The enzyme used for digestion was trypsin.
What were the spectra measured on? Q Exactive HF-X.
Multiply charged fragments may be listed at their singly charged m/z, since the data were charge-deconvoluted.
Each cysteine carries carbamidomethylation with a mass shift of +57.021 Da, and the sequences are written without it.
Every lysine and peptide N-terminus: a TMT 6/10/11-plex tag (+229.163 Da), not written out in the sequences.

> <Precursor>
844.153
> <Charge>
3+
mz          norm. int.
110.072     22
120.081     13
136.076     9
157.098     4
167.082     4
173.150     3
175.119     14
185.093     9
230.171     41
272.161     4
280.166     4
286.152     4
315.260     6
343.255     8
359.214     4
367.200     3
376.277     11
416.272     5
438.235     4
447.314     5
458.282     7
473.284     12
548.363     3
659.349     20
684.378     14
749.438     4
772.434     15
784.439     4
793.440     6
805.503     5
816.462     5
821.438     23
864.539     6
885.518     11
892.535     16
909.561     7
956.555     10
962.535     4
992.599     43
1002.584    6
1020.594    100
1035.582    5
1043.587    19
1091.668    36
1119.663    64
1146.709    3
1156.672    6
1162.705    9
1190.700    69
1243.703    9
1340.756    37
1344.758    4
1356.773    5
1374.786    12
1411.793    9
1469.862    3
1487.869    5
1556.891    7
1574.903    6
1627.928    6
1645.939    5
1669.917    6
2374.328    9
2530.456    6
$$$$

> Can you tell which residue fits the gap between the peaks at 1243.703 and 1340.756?
The interval measures 97.053 and matches proline (P), residue mass 97.053.

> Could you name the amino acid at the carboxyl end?
The residue is arginine (R).

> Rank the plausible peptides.
SKMSQVAPSLSALIGEAVGAR
Assignment confidence: secure, 99%
Other contenders: none

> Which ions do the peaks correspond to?
175.119,y1
473.284,y5
659.349,y7
772.434,y8
885.518,y9
956.555,y10
1043.587,y11
1156.672,y12
1243.703,y13
1340.756,y14
1411.793,y15
805.503,b3
892.535,b4
1020.594,b5
1119.663,b6
1190.700,b7
1374.786,b9
1487.869,b10
1574.903,b11
1645.939,b12
286.152,y3-NH3
1002.584,b5-H2O
1356.773,b9-H2O
1469.862,b10-H2O
1556.891,b11-H2O
1627.928,b12-H2O
864.539,a4
992.599,a5
1091.668,a6
1162.705,a7
2530.456,p
157.098,VG internal
167.082,PS-H2O internal
185.093,PS internal
272.161,LSA internal
230.171,whole tag

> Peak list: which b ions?
b3, b4, b5, b6, b7, b9, b10, b11 and b12.

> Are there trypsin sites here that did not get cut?
Yes, 1; the enzyme did not cut after K2.